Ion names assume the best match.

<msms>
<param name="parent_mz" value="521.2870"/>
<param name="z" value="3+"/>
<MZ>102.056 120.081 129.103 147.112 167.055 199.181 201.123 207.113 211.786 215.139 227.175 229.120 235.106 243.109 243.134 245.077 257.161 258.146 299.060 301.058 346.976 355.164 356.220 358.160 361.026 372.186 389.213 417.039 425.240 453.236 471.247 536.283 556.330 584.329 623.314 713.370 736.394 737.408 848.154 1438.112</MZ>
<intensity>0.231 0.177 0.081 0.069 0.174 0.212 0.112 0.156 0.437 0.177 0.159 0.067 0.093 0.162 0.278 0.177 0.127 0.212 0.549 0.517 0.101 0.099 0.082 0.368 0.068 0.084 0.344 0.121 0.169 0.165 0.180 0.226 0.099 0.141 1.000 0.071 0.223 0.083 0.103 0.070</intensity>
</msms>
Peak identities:
ion	m/z
y1	147.112
y3	389.213
y4	536.283
y5	623.314
y6	736.394
y7^2+	425.240
b2	245.077
b3	358.160
b4	471.247
b5	584.329
b6	713.370
y1-H2O	129.103
y2-H2O	257.161
y2-NH3	258.146
y3-NH3	372.186
b4-H2O	453.236
a1	102.056
a5	556.330
internal LL-CO	199.181
internal LS	201.123
internal SF-CO	207.113
internal LE-CO	215.139
internal LL	227.175
internal DL	229.120
internal SF	235.106
internal NQ	243.109
internal LE	243.134
internal LLE	356.220
immonium F	120.081
Peptide call: EDLLLELLSFNQK
Estimated probability: 99%
Elemental formula: C71H116N16O23 | Theoretical neutral mass: 1560.8399 Da | Share of listed intensity explained: 71% | Backbone bonds with an ion: 10 of 12 | Protein match: Uncharacterized HTH-type transcriptional regulator YcnC (ycnC, P94423) | Position in protein: 48-60

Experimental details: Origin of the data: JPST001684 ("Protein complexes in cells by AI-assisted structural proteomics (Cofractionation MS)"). Sample species: Bacillus subtilis subsp. subtilis str. 168. Recorded for this sample: strain: 168. Protease: trypsin. The instrument in this experiment was Q Exactive.